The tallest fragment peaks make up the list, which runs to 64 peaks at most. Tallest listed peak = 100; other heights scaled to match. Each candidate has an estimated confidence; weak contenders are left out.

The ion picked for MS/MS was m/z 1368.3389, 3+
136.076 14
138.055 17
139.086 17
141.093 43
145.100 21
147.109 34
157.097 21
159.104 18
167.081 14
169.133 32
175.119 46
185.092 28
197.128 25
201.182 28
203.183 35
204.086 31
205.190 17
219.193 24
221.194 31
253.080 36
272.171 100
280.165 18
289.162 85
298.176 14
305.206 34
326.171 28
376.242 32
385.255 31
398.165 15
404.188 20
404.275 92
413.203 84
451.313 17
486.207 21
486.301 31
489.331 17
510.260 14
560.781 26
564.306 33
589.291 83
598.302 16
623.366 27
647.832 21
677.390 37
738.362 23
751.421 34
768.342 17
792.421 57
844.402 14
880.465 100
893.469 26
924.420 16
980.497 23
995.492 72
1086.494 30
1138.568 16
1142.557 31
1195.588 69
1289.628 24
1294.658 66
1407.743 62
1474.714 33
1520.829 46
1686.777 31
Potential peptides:
  [+304.2054]-VC[+57.0215]IDTSGTGVLLPSIDPVEC[+57.0215]PDGQFFNEQHTLPR	almost certain, 99%
PTMs: an iTRAQ 8-plex tag on the N-terminus, carbamidomethylation on C2 and carbamidomethylation on C20; Theoretical neutral mass: 4102.0083 Da; Precursor mass error: -3.3 ppm; Bond coverage: 18 of 33; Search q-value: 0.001; Organism: Penaeus vannamei; Precursor neutral mass: 4101.995 Da; Cleavage: one end was not made by the enzyme
What each peak is:
ion	m/z
internal GV	157.097
internal PS-H2O	167.081
internal PV-CO	169.133
y(1)	175.119
internal PS	185.092
internal PV	197.128
y(2)	272.171
internal LPS-H2O	280.165
internal LPS	298.176
internal IDP	326.171
y(3)	385.255
internal PDGQ	398.165
b(1)	404.275
internal PSID	413.203
y(4)	486.301
b(2)	564.306
y(5)	623.366
b(3)	677.390
y(6)	751.421
b(4)	792.421
y(7)	880.465
b(5)	893.469
b(6)	980.497
b(8)	1138.568
b(9)	1195.588
b(10)	1294.658
b(11)	1407.743
y(26)-NH3++	1474.714
b(12)	1520.829

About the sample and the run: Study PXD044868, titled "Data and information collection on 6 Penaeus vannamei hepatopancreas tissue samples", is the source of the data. Sample organism: Penaeus vannamei. Recorded for this sample: material: hepatopancreas; treatment: white spot syndrome virus infection; time: 12 h post infection. The enzyme used for digestion was trypsin. The experiment used Q Exactive HF as its mass spectrometer.